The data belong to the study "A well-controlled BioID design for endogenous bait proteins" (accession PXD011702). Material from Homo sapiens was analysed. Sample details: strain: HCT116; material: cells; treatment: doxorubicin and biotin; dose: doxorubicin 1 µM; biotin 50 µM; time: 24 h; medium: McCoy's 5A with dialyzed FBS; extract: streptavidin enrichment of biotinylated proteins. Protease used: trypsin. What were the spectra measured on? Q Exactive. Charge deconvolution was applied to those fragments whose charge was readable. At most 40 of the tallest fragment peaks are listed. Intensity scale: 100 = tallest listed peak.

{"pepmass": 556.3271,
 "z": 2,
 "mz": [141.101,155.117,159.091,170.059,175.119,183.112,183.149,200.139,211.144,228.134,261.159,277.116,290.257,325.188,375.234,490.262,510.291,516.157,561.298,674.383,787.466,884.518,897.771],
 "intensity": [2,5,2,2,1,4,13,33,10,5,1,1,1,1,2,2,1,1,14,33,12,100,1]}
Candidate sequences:
* AVGPIIEKER (99%)
Mods: none
Calculated monoisotopic mass: 1110.6397 Da
Share of listed intensity explained: 89%
Bond coverage: 5 of 9
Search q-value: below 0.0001
From protein: E3 ubiquitin-protein ligase UBR4 (UBR4, Q5T4S7)
Taxon: Homo sapiens
Measured neutral mass: 1110.640 Da
Residues the ladder does not order: A1-G3, E7-E9
Peak labels: 175.119 [y1] | 183.149 [int(PI-CO)] | 200.139 [a3] | 211.144 [int(PI)] | 228.134 [b3] | 325.188 [b4] | 561.298 [y4] | 674.383 [y5] | 787.466 [y6] | 884.518 [y7]